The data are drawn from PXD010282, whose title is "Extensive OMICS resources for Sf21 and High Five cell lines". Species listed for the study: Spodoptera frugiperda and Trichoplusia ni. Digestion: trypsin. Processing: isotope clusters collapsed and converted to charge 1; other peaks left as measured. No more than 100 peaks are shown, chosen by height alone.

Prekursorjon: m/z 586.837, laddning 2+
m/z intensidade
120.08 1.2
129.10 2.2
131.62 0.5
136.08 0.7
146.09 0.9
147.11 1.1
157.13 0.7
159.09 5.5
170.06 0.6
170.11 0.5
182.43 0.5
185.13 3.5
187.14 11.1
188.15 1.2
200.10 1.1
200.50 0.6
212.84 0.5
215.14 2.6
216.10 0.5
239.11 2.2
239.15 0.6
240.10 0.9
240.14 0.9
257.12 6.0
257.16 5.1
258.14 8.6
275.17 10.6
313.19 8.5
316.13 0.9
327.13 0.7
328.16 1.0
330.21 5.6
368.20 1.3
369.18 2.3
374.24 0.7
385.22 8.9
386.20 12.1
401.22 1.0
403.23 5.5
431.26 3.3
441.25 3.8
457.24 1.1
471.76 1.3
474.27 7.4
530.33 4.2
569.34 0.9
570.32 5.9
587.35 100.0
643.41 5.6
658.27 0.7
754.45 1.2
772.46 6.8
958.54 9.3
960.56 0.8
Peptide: TLWEIVGNLK
Est. probability: 0.99
Mods: none
Molecular formula: C55H89N13O15
Matched intensity: 20%
Cleavages seen: 7 of 9
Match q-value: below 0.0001
Organism: Trichoplusia ni
Precursor neutral mass: 1171.659 Da
Residues the ladder does not order: T1-L2, N8-L9
Peak assignments:
m/z 147.11: y_1
m/z 374.24: y_3
m/z 431.26: y_4
m/z 530.33: y_5
m/z 643.41: y_6
m/z 772.46: y_7
m/z 958.54: y_8
m/z 215.14: b_2
m/z 401.22: b_3
m/z 129.10: y_1-H2O
m/z 754.45: y_7-H2O
m/z 187.14: a_2
m/z 159.09: imm. W
m/z 188.15: a_2 13C